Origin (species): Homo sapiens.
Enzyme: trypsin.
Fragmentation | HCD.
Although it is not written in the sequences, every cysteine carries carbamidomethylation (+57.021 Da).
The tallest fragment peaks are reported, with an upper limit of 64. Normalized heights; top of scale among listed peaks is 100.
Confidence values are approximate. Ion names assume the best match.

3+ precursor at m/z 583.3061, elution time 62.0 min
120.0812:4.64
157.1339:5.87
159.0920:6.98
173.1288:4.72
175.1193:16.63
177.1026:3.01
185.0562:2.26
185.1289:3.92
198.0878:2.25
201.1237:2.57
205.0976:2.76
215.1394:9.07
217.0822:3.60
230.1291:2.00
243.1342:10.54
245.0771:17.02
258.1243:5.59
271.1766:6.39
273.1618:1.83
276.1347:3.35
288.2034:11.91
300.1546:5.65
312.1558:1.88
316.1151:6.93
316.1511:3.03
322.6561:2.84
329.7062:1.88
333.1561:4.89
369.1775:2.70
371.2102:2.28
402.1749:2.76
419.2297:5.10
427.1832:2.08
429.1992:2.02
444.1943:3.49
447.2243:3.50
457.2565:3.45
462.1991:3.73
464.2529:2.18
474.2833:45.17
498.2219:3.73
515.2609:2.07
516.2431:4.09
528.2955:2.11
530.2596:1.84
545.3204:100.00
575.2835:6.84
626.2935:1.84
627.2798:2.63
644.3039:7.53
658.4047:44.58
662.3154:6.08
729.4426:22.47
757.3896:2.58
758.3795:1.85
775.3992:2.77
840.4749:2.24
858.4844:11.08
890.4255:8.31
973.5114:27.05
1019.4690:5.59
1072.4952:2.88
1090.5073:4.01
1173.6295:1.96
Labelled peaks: y1 at 175.1193, y2 at 288.2034, y3 at 474.2833, y4 at 545.3204, y4^2 at 273.1618, y5 at 658.4047, y5^2 at 329.7062, y6 at 729.4426, y7 at 858.4844, y8 at 973.5114, y10 at 1173.6295, b2 at 243.1342, b3 at 300.1546, b4 at 447.2243, b5 at 575.2835, b6 at 662.3154, b7 at 775.3992, b8 at 890.4255, b9 at 1019.4690, b10 at 1090.5073, y2-NH3 at 271.1766, y3-NH3 at 457.2565, y4-NH3 at 528.2955, y7-H2O at 840.4749, b6-H2O at 644.3039, b7-H2O at 757.3896, b7-NH3 at 758.3795, b10-H2O at 1072.4952, a2 at 215.1394, a4 at 419.2297, internal AI-CO at 157.1339, internal SI-CO at 173.1288, internal GF-CO at 177.1026, internal AI at 185.1289, internal SI at 201.1237, internal GF at 205.0976, internal DE-CO at 217.0822, internal AW-CO at 230.1291, internal DE at 245.0771, internal AW at 258.1243, internal FQ at 276.1347, internal DEA at 316.1151, internal SID at 316.1511, internal GFQ at 333.1561, internal IAW at 371.2102, internal IDEA at 429.1992, internal EGFQ at 462.1991, imm. F at 120.0812, imm. W at 159.0920
Candidates:
#1 LEGFQSIDEAIAWLR, very strong, 99%
Bonds covered: 13 of 14
Protein match: Protein FAM167A (FAM167A, Q96KS9)
Residues: 110-124
Organism: Homo sapiens
Neutral mass: 1746.896 Da
Order not shown by the fragments: L1-E2